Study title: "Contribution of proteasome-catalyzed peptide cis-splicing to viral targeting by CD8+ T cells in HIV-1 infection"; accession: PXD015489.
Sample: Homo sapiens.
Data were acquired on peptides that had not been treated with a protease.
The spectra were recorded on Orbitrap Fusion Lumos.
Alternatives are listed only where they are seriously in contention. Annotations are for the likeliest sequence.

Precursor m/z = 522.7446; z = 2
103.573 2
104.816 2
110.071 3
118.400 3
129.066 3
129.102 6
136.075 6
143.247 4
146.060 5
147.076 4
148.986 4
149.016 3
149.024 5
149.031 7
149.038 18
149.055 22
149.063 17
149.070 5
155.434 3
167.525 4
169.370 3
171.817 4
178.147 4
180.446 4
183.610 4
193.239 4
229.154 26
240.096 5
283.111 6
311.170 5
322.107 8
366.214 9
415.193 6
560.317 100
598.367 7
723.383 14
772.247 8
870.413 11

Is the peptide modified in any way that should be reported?
Yes. To report: oxidation on M3.

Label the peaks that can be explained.
229.154,y2
366.214,y3
560.317,y5
723.383,y6
870.413,y7
322.107,b3
147.076,a2
110.071,imm(H)
136.075,imm(Y)

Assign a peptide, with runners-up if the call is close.
SSM(+15.99)YPPHPL
Probability correct: 99%

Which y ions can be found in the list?
y2, y3, y5, y6 and y7.